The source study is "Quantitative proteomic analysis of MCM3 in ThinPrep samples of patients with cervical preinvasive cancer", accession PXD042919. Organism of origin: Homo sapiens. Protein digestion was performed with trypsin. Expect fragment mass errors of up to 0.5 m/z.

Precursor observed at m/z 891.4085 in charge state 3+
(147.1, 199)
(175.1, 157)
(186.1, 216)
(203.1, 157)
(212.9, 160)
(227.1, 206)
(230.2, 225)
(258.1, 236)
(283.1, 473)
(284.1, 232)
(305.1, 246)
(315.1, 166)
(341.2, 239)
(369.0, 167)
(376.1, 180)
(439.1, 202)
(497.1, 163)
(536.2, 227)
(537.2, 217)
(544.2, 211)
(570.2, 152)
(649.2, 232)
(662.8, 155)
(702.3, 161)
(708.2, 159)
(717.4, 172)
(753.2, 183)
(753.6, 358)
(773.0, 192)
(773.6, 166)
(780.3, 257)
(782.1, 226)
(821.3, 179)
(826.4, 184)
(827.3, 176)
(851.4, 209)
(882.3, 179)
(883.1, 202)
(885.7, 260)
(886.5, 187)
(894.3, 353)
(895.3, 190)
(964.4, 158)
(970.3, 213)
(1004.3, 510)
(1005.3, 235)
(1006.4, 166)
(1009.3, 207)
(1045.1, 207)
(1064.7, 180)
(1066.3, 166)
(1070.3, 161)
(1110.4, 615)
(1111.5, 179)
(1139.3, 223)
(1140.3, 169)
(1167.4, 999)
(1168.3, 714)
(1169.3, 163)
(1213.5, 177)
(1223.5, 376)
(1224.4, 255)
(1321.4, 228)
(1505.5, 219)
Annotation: y1 +K 147.1, y3 +GT 305.1, y4 +A 376.1, y5 +C[+57.0215] 536.2, y6 +L 649.2, y7 +M 780.3, y8 +N 894.3, y9 +D 1009.3, y10 +T 1110.4, y11 +I 1223.5, y14 +PGK 1505.5, y14++ 753.6, b2 +SD 203.1, b8 1004.3, b9 +Y 1167.4, b11 +PG 1321.4, b13++ +KI 782.1, b21++ 1213.5, b13-H2O++ 773.0, a9 1139.3, y8 13C 895.3, b8 13C 1005.3, y10 13C 1111.5, b9 13C 1168.3, y11 13C 1224.4
Candidates, best first:
  SDEEC[+57.0215]RQVYPGKITDNMLC[+57.0215]AGTK [near certain]
Modified residues: carbamidomethylation on C5 and carbamidomethylation on C19 | Monoisotopic mass: 2671.2040 Da | Bond coverage: 15 of 22 | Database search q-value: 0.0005 | From protein: Kallikrein-13 (KLK13, Q9UKR3) | Location: 185-207 | Organism: Homo sapiens | Precursor neutral mass: 2671.204 Da | Order not shown by the fragments: S1-D2, E3-V8, P10-G11